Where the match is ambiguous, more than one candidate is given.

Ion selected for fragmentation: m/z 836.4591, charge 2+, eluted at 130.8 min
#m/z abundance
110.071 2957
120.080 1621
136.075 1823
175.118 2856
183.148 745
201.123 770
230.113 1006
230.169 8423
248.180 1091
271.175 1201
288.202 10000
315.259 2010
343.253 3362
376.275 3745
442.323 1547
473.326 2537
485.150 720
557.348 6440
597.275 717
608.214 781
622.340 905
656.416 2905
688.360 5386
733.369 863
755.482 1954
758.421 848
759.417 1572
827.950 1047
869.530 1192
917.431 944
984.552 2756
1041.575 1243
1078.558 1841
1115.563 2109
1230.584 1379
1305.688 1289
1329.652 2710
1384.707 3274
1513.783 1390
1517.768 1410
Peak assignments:
* 175.118 = y1 +R
* 288.202 = y2 +L
* 688.360 = y6
* 917.431 = y8 +ND
* 1115.563 = y10 +VV
* 1230.584 = y11 +D
* 1329.652 = y12 +V
* 343.253 = b1 +[TMT6plex]-L
* 442.323 = b2 +V
* 557.348 = b3 +D
* 656.416 = b4 +V
* 755.482 = b5 +V
* 869.530 = b6 +N
* 984.552 = b7 +D
* 1041.575 = b8 +G
* 1384.707 = b11 +VED
* 271.175 = y2-NH3
* 315.259 = a1
* 827.950 = parent-NH3++
* 230.169 = cleaved tag
Match: [TMT6plex]-LVDVVNDGVEDLR
Match probability: 0.99
Other candidates: nothing close
Molecular formula: C69[13C]4H123N18[15N]O25; Precursor error: -0.3 ppm; Explained intensity: 69%; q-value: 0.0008; Stretches of unproven order: V9-D11

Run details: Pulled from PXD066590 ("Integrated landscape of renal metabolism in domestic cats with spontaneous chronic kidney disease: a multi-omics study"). Organism of origin: Felis catus. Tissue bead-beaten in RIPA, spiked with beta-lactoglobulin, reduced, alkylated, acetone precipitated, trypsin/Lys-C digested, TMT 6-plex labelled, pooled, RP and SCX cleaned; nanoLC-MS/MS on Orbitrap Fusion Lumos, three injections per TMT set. Conditions of this sample: material: kidney cortex. Proteins were subjected to digestion with trypsin. Data acquired on Orbitrap Fusion Lumos.